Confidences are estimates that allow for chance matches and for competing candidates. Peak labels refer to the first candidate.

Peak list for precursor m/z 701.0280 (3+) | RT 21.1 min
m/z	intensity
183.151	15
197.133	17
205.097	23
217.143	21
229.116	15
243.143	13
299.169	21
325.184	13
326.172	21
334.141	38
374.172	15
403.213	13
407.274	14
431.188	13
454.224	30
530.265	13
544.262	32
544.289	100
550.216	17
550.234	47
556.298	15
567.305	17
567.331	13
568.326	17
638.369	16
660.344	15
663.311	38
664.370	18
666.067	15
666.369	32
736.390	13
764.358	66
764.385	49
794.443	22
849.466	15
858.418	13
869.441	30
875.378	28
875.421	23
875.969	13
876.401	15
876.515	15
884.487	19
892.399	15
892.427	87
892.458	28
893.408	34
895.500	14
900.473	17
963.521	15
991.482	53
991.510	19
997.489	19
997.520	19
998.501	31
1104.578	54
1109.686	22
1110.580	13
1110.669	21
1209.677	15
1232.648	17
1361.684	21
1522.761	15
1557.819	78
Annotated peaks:
ion	m/z
y4	550.23
y5	663.31
y6	764.36
y7	892.43
y8	991.48
y9	1104.58
y10	1232.65
y11	1361.68
y13	1557.82
b2	205.10
b3	334.14
b4	431.19
b8	869.44
b9	997.49
b10	1110.58
y6-NH3^2+	374.17
y7-NH3	875.38
y15-NH3^2+	875.97
PVE internal	326.17
PIPVEQ internal	664.37
Top candidate: FGEPIPVEQLVQTLC(cam)NEK (99%)
Calculated mass: 2100.0561 Da; Explained intensity: 43%; Cleavages seen: 12 of 17; Neutral mass: 2100.062 Da; Residues the ladder does not order: F1-G2, P6-V7, C15-K18

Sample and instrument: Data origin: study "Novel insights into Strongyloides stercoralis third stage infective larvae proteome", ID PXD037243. The sample material stems from Strongyloides stercoralis. Experimental condition: material: infective third-stage larvae (iL3); time: 3 days agar plate culture; extract: RapiGest SF in TEAB lysate, tryptic digest. Peptides were produced with trypsin as the protease. Instrument used: TripleTOF 5600.